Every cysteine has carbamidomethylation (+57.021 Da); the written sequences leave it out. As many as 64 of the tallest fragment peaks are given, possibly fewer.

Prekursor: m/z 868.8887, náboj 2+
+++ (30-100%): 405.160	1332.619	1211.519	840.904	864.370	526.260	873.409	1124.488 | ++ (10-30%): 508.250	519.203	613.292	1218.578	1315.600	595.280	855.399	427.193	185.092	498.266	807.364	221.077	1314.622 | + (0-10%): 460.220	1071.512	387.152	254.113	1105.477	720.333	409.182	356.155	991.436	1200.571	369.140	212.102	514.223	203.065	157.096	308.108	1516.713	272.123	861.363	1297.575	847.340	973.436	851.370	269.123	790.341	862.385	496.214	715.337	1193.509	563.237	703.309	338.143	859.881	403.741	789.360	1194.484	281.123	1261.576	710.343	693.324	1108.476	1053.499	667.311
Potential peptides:
* GGPGSAVSPYPTFNPSSD [99%]
Modified residues: none
Formula: C76H109N19O28
Monoisotopic mass: 1735.7689 Da
Mass error: -3.5 ppm
Share of listed intensity explained: 82%
Bonds covered: 13 of 17
Protein: Annexin A1 (ANXA1, P04083)
Residues: 30-47
Protein's organism: Homo sapiens
Order not fixed by the main ion series: G1-P3, P11-T12, S17-D18
Peak annotations: 157.096 int(SP-CO), 185.092 int(SP), 203.065 y2-H2O, 212.102 b3, 221.077 y2, 254.113 int(PSS-H2O), 269.123 b4, 272.123 int(PSS), 308.108 y3, 338.143 b5-H2O, 356.155 b5, 387.152 y4-H2O, 405.160 y4, 409.182 b6-H2O, 427.193 b6, 460.220 int(PTFN), 498.266 a7, 508.250 b7-H2O, 519.203 y5, 526.260 b7, 595.280 b8-H2O, 613.292 b8, 710.343 b9, 720.333 int(PYPTFN), 847.340 y8-NH3, 855.399 b10-H2O, 859.881 parent-H2O 2+, 864.370 y8, 873.409 b10, 1053.499 b12-H2O, 1071.512 b12, 1124.488 y10, 1193.509 y11-H2O, 1194.484 y11-NH3, 1200.571 b13-H2O, 1211.519 y11, 1218.578 b13, 1315.600 b14-NH3, 1332.619 b14, 1516.713 b16

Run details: organism=Homo sapiens. Fragmentation used: HCD.